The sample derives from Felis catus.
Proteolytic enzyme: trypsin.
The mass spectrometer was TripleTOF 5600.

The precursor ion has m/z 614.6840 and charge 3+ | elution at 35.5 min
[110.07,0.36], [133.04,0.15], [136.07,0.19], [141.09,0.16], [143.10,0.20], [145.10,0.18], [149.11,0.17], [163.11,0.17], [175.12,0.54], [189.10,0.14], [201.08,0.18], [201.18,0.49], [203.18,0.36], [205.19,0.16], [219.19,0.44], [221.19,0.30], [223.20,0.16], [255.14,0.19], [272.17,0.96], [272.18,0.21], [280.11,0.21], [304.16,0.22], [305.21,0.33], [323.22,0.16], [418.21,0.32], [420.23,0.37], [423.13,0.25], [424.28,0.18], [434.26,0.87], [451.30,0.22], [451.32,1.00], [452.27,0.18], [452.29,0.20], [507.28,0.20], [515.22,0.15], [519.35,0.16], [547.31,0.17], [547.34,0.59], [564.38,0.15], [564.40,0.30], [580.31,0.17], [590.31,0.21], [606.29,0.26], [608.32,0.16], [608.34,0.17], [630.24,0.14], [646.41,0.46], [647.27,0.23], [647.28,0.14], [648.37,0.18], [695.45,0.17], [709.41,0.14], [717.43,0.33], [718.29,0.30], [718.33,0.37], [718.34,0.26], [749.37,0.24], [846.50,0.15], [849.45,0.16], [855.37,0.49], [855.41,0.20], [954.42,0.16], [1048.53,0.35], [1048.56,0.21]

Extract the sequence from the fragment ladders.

A neutral mass of 1841.030 Da follows from the precursor at m/z 614.6840 with charge 3+.

y series (read from the C-terminus; start 19.018, water plus a proton):
y1 451.32: +432.30 = K(+304.21)
y2 564.40: +113.08 = L/I
y3 695.45: +131.05 = M
Subtract the last y ion from the whole peptide (MH+): 1146.59 = a stretch of undetermined residues

Reading the b ions from the N-terminus, with a proton (1.007) as the start:
b1 434.26: +433.25 = E with the terminal +304.21
b2 547.34: +113.08 = L/I
b3 646.41: +99.07 = V
b4 717.43: +71.02 = A

b 717.43 plus y 695.45 differs from the neutral mass plus two protons by 430.16 = a stretch of undetermined residues

Putting the steps together: (+304.21)-ELVA(430.16 Da)MLK(+304.21). This is not a full sequence. Each L may be isoleucine.

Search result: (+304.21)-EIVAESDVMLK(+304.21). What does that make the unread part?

Gap 430.16 -> ESDV (430.170)
The whole peptide comes to 1841.043 Da, against 1841.030 measured.

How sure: secure, 99%
Annotated peaks:
y1	451.32
y2	564.40
y3	695.45
y9++	648.37
b1	434.26
b2	547.34
b3	646.41
b4	717.43
b5	846.50
b7	1048.56
y8-NH3++	590.31
a2	519.35